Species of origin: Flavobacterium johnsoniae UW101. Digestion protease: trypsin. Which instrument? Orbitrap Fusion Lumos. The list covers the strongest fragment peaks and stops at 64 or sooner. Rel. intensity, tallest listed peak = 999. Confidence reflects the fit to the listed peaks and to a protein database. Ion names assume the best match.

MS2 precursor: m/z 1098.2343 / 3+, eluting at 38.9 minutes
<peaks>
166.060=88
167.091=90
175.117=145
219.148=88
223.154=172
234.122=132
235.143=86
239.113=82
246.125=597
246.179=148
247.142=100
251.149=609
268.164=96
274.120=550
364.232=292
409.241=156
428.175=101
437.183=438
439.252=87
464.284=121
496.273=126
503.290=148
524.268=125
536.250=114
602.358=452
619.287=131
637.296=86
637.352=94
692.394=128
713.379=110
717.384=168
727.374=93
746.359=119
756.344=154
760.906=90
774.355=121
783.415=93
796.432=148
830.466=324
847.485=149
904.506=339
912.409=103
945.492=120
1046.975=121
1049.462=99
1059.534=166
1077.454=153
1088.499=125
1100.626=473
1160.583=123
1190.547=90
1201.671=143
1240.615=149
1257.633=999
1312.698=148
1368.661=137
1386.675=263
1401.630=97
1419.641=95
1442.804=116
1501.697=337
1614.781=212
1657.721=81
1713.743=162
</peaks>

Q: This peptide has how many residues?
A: Peptide length = 29 residues.

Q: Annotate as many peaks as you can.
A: 175.12 -> y1 +R, 503.29 -> y4 +NTL, 602.36 -> y5 +V, 717.38 -> y6 +D, 830.47 -> y7 +L, 945.49 -> y8 +D, 1059.53 -> y9 +N, 1160.58 -> y10 +T, 1257.63 -> y11 +P, 1386.68 -> y12 +E, 1501.70 -> y13 +D, 1614.78 -> y14 +L, 251.15 -> b2 +LH, 364.23 -> b3 +L, 796.43 -> b7, 783.42 -> b14++, 1240.62 -> y11-NH3, 1368.66 -> y12-H2O, 223.15 -> a2, 428.18 -> internal-PTND

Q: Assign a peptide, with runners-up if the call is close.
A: LHLAM(+15.99)TLKEEGNVLLLDEPTNDLDVNTLR
Certainty: 99%
Lower-ranked matches: none